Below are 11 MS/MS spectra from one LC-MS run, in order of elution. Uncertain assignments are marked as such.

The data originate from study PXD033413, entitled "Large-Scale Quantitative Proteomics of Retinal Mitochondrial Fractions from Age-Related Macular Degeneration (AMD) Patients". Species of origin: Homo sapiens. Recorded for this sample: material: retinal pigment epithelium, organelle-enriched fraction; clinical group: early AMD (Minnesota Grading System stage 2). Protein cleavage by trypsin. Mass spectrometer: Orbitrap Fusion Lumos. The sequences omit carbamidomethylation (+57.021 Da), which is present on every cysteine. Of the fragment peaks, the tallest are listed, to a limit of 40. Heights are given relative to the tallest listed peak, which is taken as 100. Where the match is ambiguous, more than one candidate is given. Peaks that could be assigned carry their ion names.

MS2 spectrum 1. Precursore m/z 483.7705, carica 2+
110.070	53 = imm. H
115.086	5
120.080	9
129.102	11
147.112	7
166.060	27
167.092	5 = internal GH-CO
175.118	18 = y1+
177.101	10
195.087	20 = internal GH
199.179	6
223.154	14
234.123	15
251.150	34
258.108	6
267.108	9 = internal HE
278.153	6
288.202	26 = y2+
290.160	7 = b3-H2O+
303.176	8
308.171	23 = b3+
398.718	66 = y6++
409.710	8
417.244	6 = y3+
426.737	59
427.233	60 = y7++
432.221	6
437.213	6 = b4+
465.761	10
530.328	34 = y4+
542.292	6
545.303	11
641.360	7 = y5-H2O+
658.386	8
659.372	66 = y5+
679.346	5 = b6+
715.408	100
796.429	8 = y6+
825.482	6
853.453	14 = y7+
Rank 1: LGHELELR (99%)
Matched intensity: 54%
Another precursor seems to contribute: IHGLLEAGR (2+), giving b2+ at 251.150; y3+ at 303.176; y4+ at 432.221; y5+ at 545.303; y6+ at 658.386; y7+ at 715.408

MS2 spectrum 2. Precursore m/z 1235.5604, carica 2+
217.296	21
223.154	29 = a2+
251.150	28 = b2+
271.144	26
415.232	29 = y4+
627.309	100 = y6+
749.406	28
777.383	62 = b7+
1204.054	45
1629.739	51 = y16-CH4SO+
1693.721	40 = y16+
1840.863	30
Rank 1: HISPDQVPVEYGGTM[Oxidation]TDPDGNPK (60%)

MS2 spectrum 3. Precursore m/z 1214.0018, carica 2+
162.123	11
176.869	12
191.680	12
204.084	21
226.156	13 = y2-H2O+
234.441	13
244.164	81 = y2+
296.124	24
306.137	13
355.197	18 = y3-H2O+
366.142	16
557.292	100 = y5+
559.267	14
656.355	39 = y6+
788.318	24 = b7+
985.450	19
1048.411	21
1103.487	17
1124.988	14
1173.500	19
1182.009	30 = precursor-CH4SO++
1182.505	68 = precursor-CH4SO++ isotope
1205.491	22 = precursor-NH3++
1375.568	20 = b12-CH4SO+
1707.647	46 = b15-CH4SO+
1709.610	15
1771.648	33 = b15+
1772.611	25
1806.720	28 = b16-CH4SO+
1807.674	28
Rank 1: DSAQRDDM[Oxidation]IFEDCGDVPSEPK (90%)
Matched intensity: 64%

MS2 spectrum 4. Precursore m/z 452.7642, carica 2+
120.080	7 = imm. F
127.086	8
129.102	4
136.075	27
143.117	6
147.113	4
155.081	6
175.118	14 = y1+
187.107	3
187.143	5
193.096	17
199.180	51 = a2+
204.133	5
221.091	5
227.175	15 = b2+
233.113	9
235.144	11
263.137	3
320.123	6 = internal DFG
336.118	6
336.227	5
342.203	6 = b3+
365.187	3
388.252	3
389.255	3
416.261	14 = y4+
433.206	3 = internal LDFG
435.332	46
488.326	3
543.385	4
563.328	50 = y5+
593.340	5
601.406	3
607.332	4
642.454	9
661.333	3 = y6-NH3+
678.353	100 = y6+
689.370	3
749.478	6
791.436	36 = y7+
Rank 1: ILDFGLAR (90%)
Matched intensity: 59%

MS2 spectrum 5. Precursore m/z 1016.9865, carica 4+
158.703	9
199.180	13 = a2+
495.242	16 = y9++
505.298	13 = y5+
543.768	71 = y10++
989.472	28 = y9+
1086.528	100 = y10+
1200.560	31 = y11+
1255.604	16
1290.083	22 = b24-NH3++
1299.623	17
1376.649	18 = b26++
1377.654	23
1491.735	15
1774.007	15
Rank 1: ILKPAEGNPTDQAGFSEDRDFGYSVGLNPPEEEAVTSK (60%)

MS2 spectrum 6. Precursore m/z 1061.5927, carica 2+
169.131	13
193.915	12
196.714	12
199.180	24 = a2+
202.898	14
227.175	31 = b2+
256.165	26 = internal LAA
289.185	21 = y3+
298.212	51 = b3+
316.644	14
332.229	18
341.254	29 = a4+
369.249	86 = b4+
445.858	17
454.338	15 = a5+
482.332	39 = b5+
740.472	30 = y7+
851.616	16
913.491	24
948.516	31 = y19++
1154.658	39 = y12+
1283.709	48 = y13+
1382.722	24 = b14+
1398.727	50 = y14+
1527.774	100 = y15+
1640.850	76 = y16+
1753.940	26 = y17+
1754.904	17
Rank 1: LLAALLEDEGGSGRPLLQAAK (99%)
Matched intensity: 83%

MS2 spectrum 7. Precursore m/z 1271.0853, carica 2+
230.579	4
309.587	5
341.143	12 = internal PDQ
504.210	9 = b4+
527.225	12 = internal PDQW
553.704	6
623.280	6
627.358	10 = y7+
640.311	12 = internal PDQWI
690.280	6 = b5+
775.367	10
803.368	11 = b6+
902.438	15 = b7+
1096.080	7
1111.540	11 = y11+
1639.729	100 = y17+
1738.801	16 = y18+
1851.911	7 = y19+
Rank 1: YPDQWIVPGGGMEPEEEPGGAAVR (90%)
Matched intensity: 86%

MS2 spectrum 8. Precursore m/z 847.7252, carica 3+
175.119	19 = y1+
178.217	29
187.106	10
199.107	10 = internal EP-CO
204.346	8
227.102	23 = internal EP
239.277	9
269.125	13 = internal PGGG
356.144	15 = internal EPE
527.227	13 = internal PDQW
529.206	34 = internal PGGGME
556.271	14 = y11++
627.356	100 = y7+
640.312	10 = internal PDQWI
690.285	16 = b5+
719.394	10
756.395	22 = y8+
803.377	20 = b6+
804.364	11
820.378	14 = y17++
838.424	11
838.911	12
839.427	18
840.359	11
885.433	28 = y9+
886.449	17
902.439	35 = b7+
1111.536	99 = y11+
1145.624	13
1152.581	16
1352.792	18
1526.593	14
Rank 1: YPDQWIVPGGGMEPEEEPGGAAVR (90%)
Matched intensity: 70%

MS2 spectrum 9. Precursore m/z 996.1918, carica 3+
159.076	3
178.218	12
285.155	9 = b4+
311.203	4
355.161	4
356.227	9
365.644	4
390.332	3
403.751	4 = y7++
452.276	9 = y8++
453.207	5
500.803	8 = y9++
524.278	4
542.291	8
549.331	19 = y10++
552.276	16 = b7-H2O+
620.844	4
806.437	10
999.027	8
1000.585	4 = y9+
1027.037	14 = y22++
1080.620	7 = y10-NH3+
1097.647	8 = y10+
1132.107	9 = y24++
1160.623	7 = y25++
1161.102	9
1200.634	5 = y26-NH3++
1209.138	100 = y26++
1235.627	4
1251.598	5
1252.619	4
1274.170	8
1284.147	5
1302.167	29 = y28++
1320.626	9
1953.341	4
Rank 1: GGLGVGEPGPLGGGGSGGPQMGLPPPPPALRPR (90%)
Matched intensity: 67%

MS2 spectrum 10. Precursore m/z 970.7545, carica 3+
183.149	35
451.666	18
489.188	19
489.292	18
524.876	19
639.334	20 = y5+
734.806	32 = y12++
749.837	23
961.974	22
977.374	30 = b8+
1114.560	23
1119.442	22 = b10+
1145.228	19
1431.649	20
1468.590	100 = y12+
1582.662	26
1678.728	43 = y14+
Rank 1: EM[Oxidation]VEEDLDAALPLPDEDEEDLSEYK (60%)

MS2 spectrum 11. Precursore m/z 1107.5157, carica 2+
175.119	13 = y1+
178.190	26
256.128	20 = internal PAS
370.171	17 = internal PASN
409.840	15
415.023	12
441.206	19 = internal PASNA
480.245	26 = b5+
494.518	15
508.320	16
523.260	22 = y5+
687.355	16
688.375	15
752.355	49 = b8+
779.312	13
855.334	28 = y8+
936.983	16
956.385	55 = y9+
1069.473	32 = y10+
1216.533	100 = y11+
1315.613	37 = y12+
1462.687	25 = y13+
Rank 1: [Gln->pyro-Glu]-QSLPASNAFVFITGCDSGFGR (90%)
Matched intensity: 76%